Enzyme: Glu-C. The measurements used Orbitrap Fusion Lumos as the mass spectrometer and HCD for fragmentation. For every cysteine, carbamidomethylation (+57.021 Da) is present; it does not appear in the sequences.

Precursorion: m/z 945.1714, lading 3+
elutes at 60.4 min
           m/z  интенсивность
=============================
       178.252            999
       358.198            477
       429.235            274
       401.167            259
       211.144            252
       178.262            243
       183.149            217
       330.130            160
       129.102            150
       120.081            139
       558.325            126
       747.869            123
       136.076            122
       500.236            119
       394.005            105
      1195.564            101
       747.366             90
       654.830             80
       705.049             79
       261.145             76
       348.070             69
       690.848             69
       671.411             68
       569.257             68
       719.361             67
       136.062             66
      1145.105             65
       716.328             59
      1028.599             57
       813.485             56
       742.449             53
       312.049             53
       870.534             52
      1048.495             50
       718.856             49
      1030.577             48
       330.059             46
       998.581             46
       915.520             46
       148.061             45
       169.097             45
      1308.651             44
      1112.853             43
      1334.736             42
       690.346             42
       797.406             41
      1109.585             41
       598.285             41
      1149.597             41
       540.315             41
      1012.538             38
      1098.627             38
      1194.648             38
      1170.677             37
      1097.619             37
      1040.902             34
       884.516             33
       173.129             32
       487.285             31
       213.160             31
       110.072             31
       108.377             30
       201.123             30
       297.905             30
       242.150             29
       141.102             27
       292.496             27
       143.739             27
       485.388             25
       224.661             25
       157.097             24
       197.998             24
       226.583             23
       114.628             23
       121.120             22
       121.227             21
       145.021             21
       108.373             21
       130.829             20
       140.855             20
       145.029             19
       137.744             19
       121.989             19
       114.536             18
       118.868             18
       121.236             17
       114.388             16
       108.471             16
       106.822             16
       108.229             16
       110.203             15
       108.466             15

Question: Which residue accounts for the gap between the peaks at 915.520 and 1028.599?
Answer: Taking the difference yields 113.079, in agreement with leucine or isoleucine (L/I), residue mass 113.084.

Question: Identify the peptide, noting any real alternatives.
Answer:
  [Acetyl]-TDAAVSFAKDFLAGGVAAAISKTAVAPIE (99%)

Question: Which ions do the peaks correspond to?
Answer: 120.081 is F immonium, 148.061 is y1, 242.150 is AAV internal, 261.145 is y2, 330.130 is b3, 358.198 is y3, 401.167 is b4, 429.235 is y4, 500.236 is b5, 569.257 is b6-H2O, 598.285 is b11^2+, 654.830 is b12^2+, 690.346 is b13^2+, 690.848 is b13^2+ iso1, 716.328 is b7-H2O, 718.856 is b14^2+, 719.361 is b14^2+ iso1, 747.366 is b15^2+, 747.869 is b15^2+ iso1, 915.520 is y9, 1028.599 is y10, 1048.495 is b10, 1109.585 is b23-NH3^2+, 1170.677 is y12, 1195.564 is b11, 1308.651 is b12

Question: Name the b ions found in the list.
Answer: b3, b4, b5, b10, b11, b12, b13, b14 and b15.

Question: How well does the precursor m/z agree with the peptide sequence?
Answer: Calculated m/z: 945.1709; error: +0.5 ppm.

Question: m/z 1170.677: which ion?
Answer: That peak, m/z 1170.677, is y12: the last 12 residues (AAISKTAVAPIE), charge 1+.